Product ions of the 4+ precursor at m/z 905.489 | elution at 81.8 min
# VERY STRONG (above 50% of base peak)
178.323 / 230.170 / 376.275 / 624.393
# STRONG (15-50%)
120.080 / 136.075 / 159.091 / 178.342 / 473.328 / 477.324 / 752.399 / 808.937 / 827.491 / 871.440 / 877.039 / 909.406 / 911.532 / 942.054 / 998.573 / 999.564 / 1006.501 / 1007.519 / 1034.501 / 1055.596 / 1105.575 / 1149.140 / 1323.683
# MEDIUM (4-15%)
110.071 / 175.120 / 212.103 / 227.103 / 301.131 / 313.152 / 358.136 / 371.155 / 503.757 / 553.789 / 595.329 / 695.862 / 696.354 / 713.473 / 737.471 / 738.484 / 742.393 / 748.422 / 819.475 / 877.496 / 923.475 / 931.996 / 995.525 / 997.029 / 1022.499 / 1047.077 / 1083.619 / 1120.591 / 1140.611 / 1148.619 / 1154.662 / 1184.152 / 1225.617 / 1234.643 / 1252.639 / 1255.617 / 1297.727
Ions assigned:
y1 +K[TMT6plex] 376.275
y2 +T 477.324
y3 +F 624.393
y4 +I 737.471
y6 +SS 911.532
y7 +S 998.573
y11^2 827.491
y12^2 +V 877.039
y15^2 +NNE 1055.596
y16^2 +W 1148.619
y17^2 +A 1184.152
b4 748.422
b6 +EE 1006.501
b6^2 503.757
b7 +V 1105.575
b8 +F 1252.639
b9 +A 1323.683
y15-NH3^2 1047.077
b8-H2O 1234.643
int WN 301.131
int NNE 358.136
imm F 120.080
imm W 159.091
cleaved tag 230.170
Best match: FK[TMT6plex]NEEEVFAWNNEVK[TMT6plex]QGLSSSIFTK[TMT6plex]
Probability: 99%
Molecular formula: C157[13C]12H259N36[15N]3O48; Share of listed intensity explained: 47%; Backbone bonds with an ion: 14 of 24; Protein's organism: Homo sapiens; Neutral mass: 3617.927 Da; Residues whose order the peaks leave open: F1-E4, N11-E13, K15-L18

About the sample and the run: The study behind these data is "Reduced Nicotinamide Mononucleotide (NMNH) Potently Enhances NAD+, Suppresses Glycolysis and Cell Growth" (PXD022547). The sample material stems from Homo sapiens. Conditions of this sample: material: cultured cells. The sample was digested using trypsin. The instrument in this experiment was Orbitrap Fusion Lumos; ions were fragmented by HCD.